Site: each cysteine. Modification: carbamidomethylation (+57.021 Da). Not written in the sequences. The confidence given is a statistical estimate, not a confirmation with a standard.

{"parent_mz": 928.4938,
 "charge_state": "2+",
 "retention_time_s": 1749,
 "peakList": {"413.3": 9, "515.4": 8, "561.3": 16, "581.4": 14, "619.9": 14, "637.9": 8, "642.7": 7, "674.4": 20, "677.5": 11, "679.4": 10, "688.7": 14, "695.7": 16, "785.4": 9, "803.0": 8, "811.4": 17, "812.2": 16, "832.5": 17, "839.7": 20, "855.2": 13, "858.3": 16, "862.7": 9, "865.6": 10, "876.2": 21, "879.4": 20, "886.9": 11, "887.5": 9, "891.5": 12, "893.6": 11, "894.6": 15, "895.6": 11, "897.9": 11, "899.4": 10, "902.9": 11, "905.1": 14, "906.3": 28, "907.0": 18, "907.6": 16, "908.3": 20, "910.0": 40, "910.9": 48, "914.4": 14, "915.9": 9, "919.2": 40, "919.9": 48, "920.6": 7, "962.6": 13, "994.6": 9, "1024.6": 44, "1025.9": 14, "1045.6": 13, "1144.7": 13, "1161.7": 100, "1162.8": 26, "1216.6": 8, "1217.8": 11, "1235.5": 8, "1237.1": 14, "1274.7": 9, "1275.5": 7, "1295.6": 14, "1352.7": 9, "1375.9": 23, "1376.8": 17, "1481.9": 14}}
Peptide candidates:
* FSFVTIHVNHLGESIR (99%)
Modified residues: none
Theoretical neutral mass: 1854.9741 Da
Precursor mass error: -0.5 ppm
Intensity explained: 41%
Bond coverage: 10 of 15
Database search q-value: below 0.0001
Precursor neutral mass: 1854.973 Da
Stretches of unproven order: S2-V4, V8-N9, S14-R16
Peak labels: y5 561.3; y10^2 581.4; y11^2 637.9; y6 674.4; b6-H2O 677.5; y12^2 688.7; y7 811.4; b7 832.5; y15^2 855.2; precursor-H2O^2 919.9; y9 1024.6; b9 1045.6; y10 1161.7; y10+i 1162.8; y11 1274.7; b11 1295.6; b12 1352.7; y12 1375.9; y12+i 1376.8; b13 1481.9

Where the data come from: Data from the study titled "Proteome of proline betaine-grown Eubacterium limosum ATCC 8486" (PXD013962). Material from Eubacterium limosum was analysed. Experimental condition: strain: ATCC 8486; material: cells; medium: defined medium with 50 mM proline betaine; treatment: growth substrate proline betaine. Cleaved with trypsin. Instrument of acquisition: Orbitrap Fusion. Expect fragment mass errors of up to 0.5 m/z.